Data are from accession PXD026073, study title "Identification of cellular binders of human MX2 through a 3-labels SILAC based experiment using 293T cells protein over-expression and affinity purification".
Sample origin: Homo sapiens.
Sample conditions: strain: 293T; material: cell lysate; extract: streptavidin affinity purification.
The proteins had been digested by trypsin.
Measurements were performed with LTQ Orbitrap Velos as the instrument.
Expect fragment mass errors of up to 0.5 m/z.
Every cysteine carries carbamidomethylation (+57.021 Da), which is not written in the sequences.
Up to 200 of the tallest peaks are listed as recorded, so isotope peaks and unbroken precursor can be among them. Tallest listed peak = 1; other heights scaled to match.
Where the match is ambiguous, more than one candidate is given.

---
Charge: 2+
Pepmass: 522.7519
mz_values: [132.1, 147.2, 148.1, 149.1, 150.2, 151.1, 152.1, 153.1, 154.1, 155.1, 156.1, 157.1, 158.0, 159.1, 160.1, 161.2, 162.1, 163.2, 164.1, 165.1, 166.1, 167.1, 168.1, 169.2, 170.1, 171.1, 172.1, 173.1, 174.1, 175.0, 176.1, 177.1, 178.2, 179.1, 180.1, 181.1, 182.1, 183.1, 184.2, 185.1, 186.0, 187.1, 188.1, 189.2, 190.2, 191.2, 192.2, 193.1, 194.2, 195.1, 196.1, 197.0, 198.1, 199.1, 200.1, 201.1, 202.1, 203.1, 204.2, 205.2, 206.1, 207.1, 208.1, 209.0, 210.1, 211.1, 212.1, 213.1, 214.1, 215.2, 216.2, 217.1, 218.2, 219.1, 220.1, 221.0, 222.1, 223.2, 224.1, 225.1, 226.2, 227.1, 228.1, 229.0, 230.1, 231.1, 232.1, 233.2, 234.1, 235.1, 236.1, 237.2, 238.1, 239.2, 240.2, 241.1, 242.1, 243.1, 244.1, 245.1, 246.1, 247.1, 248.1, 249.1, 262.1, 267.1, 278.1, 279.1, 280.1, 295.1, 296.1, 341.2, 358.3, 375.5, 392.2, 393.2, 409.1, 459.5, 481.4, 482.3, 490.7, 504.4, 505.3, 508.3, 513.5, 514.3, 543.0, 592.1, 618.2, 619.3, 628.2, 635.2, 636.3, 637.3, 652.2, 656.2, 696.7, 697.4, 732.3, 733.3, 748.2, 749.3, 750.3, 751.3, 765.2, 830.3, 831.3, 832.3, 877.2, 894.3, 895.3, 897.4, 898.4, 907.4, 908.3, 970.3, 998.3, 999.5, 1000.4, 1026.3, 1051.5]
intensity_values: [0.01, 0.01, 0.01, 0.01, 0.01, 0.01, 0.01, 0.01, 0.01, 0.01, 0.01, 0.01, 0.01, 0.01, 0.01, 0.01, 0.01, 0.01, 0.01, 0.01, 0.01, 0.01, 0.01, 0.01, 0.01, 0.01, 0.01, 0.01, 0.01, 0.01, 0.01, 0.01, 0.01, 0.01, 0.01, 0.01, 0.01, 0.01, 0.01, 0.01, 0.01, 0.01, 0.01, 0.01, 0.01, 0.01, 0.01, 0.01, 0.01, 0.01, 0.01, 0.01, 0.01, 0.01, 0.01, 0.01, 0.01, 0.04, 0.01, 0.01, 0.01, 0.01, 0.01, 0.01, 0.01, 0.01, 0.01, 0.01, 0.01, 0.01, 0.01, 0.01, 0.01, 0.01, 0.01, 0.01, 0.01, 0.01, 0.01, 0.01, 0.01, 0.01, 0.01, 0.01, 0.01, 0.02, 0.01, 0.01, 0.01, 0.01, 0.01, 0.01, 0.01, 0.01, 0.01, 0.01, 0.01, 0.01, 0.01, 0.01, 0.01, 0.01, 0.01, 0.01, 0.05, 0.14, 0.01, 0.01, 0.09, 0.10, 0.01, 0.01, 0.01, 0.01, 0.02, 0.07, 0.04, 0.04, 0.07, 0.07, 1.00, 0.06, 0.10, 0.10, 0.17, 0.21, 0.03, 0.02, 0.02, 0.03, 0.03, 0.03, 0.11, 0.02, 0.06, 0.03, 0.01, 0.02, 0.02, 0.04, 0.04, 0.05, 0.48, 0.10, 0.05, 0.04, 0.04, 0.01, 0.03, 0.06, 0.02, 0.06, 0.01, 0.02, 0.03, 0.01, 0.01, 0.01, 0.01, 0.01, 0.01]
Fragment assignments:
y2-H2O	262.1
a2	267.1
y2	280.1
b2	295.1
b3-NH3	392.2
y3	393.2
b3	409.1
y4	508.3
parent-H2O²⁺	513.5
y5-NH3	619.3
b5-NH3	635.2
y5	636.3
y5+i	637.3
b5	652.2
y6-NH3	733.3
b6-NH3	748.2
y6	750.3
y6+i	751.3
b6	765.2
b7-NH3	877.2
b7	894.3
b7+i	895.3
y7	897.4
y7+i	898.4
Peptide matches:
  M(ox)FNQDIEK(+4), 0.99
Modifications: oxidation on M1 and a SILAC label on K8 | Calculated mass: 1043.4896 Da | Error: -0.3 ppm | Intensity explained: 46% | Protein: Interferon-induced GTP-binding protein Mx2 (MX2, P20592) | Position in protein: 428-435 | Observed mass: 1043.489 Da